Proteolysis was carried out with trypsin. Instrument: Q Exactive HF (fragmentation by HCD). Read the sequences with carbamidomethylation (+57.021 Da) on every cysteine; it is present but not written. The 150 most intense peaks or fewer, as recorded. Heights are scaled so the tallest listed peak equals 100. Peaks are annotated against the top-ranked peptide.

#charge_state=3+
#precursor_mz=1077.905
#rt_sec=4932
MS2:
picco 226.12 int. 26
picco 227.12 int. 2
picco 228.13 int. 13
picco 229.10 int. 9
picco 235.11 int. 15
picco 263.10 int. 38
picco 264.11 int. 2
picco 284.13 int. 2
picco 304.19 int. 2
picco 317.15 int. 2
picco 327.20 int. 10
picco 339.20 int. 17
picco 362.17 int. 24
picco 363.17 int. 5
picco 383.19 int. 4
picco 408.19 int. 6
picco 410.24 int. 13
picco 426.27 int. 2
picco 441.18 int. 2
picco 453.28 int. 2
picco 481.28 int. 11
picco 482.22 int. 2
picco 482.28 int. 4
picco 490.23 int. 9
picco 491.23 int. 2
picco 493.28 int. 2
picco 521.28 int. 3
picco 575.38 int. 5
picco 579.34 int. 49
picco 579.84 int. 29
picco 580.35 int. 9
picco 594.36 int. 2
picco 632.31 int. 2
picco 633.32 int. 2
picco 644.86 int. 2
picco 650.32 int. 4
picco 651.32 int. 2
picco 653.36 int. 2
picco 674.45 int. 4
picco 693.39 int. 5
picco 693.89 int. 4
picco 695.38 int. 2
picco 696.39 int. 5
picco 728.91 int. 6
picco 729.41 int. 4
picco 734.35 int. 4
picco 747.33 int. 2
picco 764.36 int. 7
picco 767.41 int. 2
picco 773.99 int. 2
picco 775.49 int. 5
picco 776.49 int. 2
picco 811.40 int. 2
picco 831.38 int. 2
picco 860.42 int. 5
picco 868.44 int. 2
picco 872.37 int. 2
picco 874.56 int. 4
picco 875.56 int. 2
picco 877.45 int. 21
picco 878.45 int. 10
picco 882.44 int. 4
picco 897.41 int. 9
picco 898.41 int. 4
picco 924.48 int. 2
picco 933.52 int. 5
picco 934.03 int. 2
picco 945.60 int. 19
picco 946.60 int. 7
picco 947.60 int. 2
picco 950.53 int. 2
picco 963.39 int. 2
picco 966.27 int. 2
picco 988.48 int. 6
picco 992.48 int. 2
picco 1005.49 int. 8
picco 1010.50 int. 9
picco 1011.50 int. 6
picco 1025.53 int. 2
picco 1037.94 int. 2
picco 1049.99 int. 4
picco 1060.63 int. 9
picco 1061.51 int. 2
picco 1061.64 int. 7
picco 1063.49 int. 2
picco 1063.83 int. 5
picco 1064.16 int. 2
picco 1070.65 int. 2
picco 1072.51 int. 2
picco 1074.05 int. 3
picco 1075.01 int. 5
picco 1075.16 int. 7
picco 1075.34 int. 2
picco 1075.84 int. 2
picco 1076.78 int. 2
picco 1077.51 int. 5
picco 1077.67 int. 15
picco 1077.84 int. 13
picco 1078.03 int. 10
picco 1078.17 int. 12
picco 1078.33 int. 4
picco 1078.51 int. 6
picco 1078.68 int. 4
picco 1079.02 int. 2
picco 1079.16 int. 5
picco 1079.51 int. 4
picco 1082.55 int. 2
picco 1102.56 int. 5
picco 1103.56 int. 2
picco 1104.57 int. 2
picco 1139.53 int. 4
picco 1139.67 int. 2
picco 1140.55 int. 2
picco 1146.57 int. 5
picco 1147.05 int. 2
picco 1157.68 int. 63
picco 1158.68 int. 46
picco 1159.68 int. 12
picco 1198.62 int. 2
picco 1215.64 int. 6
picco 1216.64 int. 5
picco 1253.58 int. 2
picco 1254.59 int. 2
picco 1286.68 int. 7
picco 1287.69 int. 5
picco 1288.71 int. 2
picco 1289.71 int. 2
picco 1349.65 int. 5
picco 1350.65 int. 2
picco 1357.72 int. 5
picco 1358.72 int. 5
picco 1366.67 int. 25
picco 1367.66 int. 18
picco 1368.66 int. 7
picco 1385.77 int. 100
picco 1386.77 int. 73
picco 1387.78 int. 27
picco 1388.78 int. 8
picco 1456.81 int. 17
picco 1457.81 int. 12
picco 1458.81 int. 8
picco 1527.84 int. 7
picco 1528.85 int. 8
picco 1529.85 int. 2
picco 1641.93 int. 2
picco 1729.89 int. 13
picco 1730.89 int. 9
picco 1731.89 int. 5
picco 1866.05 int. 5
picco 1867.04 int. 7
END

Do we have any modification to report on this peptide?
Yes, as follows: deamidation on N20.

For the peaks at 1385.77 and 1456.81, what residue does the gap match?
Between the peaks lies a gap of 71.04, matching alanine (A), for which the residue mass is 71.04.

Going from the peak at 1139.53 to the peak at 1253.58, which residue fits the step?
Peak-to-peak difference 114.05; matches asparagine (N), residue mass 114.04.

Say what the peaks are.
226.12 → QP internal
227.12 → QP internal M+1
228.13 → VQ internal
229.10 → PM internal
235.11 → a2
263.10 → b2
264.11 → b2 M+1
284.13 → PN[+0.9840]A internal
339.20 → LPQ internal
362.17 → b3
363.17 → b3 M+1
383.19 → PN[+0.9840]AV internal
408.19 → PFY internal
410.24 → PQLA internal
441.18 → PMPN[+0.9840] internal
481.28 → PQLAA internal
482.28 → PQLAA internal M+1
490.23 → b4
491.23 → b4 M+1
521.28 → PFYI internal
575.38 → y5
579.34 → y11^2+
579.84 → y11^2+ M+1
580.35 → y11^2+ M+2
644.86 → y12^2+
650.32 → PFYIE internal
651.32 → PFYIE internal M+1
674.45 → y6
693.39 → y13^2+
693.89 → y13^2+ M+1
728.91 → y14^2+
729.41 → y14^2+ M+1
734.35 → b6
764.36 → PFYIEN internal
775.49 → y7
776.49 → y7 M+1
874.56 → y8
875.56 → y8 M+1
897.41 → b7
933.52 → y18^2+
934.03 → y18^2+ M+1
945.60 → y9
946.60 → y9 M+1
947.60 → y9 M+2
1010.50 → b8
1011.50 → b8 M+1
1060.63 → y10
1061.64 → y10 M+1
1139.53 → b9
1139.67 → y11-18
1157.68 → y11
1158.68 → y11 M+1
1159.68 → y11 M+2
1253.58 → b10
1254.59 → b10 M+1
1349.65 → b11-17
1350.65 → b11-17 M+1
1366.67 → b11
1367.66 → b11 M+1
1368.66 → b11 M+2
1385.77 → y13
1386.77 → y13 M+1
1387.78 → y13 M+2
1388.78 → y13 M+3
1456.81 → y14
1457.81 → y14 M+1
1458.81 → y14 M+2
1527.84 → y15
1528.85 → y15 M+1
1529.85 → y15 M+2
1866.05 → y18
1867.04 → y18 M+1

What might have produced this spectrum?
DFVQPFYIENLPQLAAPMPN[+0.9840]AVTVLTTLK
Est. probability: 99%
Other candidates: none in contention

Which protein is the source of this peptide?
Slr0458 protein (slr0458, P74697), residues 71 to 99.